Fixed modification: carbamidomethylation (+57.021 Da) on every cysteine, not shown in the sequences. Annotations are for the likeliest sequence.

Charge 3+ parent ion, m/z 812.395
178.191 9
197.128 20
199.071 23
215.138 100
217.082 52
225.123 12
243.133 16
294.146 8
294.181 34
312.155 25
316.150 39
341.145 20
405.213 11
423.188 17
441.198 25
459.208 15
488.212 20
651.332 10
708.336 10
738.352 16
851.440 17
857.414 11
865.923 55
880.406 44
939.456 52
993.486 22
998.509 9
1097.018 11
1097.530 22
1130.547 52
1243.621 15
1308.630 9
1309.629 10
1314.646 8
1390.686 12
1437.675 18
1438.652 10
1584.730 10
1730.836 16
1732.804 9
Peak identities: internal SE-H2O 199.071 | a2 215.138 | internal SE 217.082 | b2-H2O 225.123 | b2 243.133 | y2 294.181 | b3-H2O 312.155 | internal SEV 316.150 | internal PDQ 341.145 | y3-H2O 405.213 | b4-H2O 441.198 | b4 459.208 | internal FPDQ 488.212 | y5 651.332 | internal PDQFIH 738.352 | y15-NH3++ 857.414 | y15++ 865.923 | y8 880.406 | y16++ 939.456 | y9 993.486 | y19++ 1097.018 | y10 1130.547 | y11 1243.621 | y12 1390.686 | y15 1730.836
Candidates, best first:
- EISEVFPDQFIHLGGDEVEFK | 0.99
Mods: none
Chemical formula: C112H163N25O36
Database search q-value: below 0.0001
Species: Homo sapiens
Order not fixed by the main ion series: E1-I2, S3-E4, P7-Q9, G14-D16, E17-E19, F20-K21

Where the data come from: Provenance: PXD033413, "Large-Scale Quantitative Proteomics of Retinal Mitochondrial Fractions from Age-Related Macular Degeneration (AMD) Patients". Origin (species): Homo sapiens. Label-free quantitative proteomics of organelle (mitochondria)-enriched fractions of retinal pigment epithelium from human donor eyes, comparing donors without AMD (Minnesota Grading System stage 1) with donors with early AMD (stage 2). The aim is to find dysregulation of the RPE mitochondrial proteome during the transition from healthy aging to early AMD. Proteolytic enzyme: trypsin. MS/MS acquired on Orbitrap Fusion Lumos.